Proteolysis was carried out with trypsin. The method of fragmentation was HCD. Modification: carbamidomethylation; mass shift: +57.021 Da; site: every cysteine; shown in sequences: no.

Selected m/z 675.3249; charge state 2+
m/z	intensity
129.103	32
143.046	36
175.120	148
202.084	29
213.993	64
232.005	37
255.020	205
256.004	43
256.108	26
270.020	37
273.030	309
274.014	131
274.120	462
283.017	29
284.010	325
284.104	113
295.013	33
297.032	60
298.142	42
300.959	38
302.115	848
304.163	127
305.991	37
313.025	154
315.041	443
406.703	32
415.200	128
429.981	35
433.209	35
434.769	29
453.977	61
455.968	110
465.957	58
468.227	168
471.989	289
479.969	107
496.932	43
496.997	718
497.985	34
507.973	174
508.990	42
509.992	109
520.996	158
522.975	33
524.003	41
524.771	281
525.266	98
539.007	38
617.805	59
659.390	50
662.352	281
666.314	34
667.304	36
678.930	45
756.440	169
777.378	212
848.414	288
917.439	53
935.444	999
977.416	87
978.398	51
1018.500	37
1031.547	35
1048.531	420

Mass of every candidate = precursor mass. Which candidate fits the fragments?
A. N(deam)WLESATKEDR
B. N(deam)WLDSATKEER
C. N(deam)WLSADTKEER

Best fit: C

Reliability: confident
Identified fragments: [(175.12, "y1"), (274.12, "a2"), (284.10, "b2-H2O"), (302.12, "b2"), (304.16, "y2"), (415.20, "b3"), (433.21, "y3"), (468.23, "y8^2"), (524.77, "y9^2"), (617.81, "y10^2"), (662.35, "y5"), (666.31, "precursor-H2O^2"), (777.38, "y6"), (848.41, "y7"), (917.44, "b8"), (935.44, "y8"), (1048.53, "y9")]